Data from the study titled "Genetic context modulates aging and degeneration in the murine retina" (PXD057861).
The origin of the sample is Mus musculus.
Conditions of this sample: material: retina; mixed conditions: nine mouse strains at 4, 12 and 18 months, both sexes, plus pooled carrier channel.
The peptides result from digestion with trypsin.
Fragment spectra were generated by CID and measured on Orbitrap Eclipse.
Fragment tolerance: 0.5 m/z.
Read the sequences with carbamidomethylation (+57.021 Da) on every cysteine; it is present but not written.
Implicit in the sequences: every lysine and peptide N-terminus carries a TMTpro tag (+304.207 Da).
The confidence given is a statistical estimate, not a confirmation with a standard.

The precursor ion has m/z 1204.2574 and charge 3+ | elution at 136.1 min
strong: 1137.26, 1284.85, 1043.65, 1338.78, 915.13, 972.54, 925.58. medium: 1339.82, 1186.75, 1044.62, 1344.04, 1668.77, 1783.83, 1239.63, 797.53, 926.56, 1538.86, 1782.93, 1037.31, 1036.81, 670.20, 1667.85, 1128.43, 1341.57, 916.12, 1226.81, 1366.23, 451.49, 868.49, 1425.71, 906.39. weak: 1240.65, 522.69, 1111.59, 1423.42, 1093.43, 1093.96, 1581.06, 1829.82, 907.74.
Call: SFVQNYPVVSIEDPFDQDDWGAW(diox)QK
ID confidence: 85%
Modified residues: dioxidation on W23 | Elemental formula: C153[13C]14H238N34[15N]4O51 | Theoretical neutral mass: 3609.7549 Da | Mass error: -1.3 ppm | Taxon: Mus musculus | Precursor neutral mass: 3609.750 Da
Peak annotations: {"1137.26": "y16++", "1284.85": "y19++", "1043.65": "b6", "1338.78": "b9", "915.13": "y12++", "972.54": "y13++", "925.58": "y5", "1339.82": "b9 iso1", "1186.75": "y17++", "1044.62": "b6 iso1", "1344.04": "b20++", "1239.63": "b8", "797.53": "y3", "926.56": "y5 iso1", "1538.86": "b11", "1782.93": "b13", "1037.31": "y14++", "670.20": "b9++", "1667.85": "b12", "1128.43": "y16-H2O++ or y16-NH3++", "1341.57": "y8", "1226.81": "y7", "1366.23": "y20++", "451.49": "y1", "868.49": "y4", "1425.71": "b10", "906.39": "y12-NH3++ or y12-H2O++", "1240.65": "b8 iso1", "1111.59": "y6", "1423.42": "y21++", "1093.43": "y15++", "1581.06": "b24++"}